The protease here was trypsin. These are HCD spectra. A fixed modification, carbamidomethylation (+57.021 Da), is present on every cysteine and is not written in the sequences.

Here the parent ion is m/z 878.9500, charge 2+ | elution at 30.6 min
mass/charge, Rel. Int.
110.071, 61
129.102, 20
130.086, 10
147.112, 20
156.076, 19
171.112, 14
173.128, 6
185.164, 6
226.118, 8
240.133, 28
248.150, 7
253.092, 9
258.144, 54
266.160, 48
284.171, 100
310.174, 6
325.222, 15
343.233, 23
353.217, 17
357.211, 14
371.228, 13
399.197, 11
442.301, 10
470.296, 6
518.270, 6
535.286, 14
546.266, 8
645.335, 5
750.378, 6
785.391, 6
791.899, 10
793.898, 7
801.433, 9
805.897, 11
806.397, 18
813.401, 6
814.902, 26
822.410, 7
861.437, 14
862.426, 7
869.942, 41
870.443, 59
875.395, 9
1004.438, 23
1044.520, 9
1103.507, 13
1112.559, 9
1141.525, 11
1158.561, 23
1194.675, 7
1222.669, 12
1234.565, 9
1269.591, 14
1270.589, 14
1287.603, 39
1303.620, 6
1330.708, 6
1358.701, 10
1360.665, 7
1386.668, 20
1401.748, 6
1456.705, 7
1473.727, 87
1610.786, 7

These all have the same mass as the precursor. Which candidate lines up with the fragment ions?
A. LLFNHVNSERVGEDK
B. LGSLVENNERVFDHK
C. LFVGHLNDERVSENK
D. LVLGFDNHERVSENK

Answer: B
Per candidate, the matched b and y ions number 4 for A, 22 for B, 5 for C and 6 for D.

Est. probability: 99%
Explained peaks: 284.171 = y2+, 1473.727 = b13+, 110.071 = immonium H, 870.443 = p-NH3++, 258.144 = b3+, 266.160 = y2-H2O+, 869.942 = p-H2O++, 1287.603 = y10+, 240.133 = b3-H2O+, 343.233 = a4+, 1158.561 = y9+, 129.102 = y1-H2O+, 147.112 = y1+, 1386.668 = y11+, 806.397 = b14++ isotope, 353.217 = b4-H2O+, 1269.591 = y10-H2O+, 1270.589 = y10-H2O+ isotope, 171.112 = b2+, 357.211 = GSLV internal, 371.228 = b4+, 805.897 = b14++, 399.197 = y3+, 1141.525 = y9-NH3+, 442.301 = a5+, 1358.701 = b12+, 130.086 = y1-NH3+, 253.092 = DH internal, 801.433 = y6+, 1112.559 = b10+, 1044.520 = y8+, 546.266 = y4+, 1456.705 = b13-NH3+, 793.898 = y13++, 822.410 = y14++, 1610.786 = b14+, 785.391 = y13-NH3++, 518.270 = RVFD internal, 1330.708 = a12+, 813.401 = y14-H2O++, 470.296 = b5+, 750.378 = y12++, 645.335 = y5+